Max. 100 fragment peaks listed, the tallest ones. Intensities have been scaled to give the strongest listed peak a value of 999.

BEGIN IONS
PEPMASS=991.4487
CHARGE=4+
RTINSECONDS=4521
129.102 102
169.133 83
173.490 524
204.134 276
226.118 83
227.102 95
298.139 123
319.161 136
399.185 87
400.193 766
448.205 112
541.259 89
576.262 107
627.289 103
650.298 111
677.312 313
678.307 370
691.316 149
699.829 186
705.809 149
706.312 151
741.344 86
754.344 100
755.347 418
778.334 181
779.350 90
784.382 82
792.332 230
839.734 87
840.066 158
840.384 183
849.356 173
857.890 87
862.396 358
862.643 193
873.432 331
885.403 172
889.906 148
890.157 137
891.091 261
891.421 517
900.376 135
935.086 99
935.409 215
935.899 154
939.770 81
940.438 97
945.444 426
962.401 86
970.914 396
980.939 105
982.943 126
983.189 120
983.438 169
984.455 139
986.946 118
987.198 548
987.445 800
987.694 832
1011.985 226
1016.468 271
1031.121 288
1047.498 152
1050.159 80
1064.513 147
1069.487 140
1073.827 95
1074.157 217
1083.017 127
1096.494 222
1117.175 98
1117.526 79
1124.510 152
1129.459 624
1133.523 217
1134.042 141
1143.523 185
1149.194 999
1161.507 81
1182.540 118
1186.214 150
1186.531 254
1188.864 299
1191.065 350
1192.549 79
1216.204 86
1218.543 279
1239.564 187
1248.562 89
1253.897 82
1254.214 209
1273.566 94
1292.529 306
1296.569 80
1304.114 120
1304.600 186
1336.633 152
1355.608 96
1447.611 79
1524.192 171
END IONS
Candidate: RQDPQEMEDYPGHNTAAPVQETLHGC[Carbamidomethyl]QPVTQEDGK
Estimated confidence: 99%
Mods: carbamidomethylation on C26
Formula: C164H252N50O61S2
Theoretical neutral mass: 3961.7595 Da
Bonds covered: 20 of 34
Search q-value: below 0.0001
Peak assignments: parent-NH3++++ iso2 987.694 | parent-NH3++++ iso1 987.445 | b3 400.193 | b9 1129.459 | parent-NH3++++ 987.198 | y25+++ iso1 891.421 | y26+++ 945.444 | b17++ 970.914 | y12++ 678.307 | y8 873.432 | y6 677.312 | b10 1292.529 | y11 1218.543 | y2 204.134 | y25+++ 891.091 | b13++ 792.332 | y18++ 1011.985 | b16++ 935.409 | b23++ 1304.600 | y10-H2O 1143.523 | b14++ 849.356 | b7 885.403 | y23+++ iso1 840.066 | y19++ 1047.498 | b20-NH3++ 1124.510 | y9-NH3 984.455 | y3 319.161 | y20++ 1083.017 | parent-H2O++++ 986.946 | y4 448.205 | y5 576.262 | y1-H2O 129.102 | b6 754.344 | y12 1355.608 | y23+++ 839.734 | b17-NH3++ 962.401 | b33+++ 1253.897 | y10 1161.507

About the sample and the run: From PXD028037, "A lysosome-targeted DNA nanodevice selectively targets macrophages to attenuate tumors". The material is from Mus musculus. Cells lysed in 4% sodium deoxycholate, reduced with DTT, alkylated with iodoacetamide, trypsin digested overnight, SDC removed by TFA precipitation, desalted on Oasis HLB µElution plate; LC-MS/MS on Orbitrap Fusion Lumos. Proteolysis: trypsin. Instrument used: Orbitrap Fusion Lumos. Fragmentation used: HCD.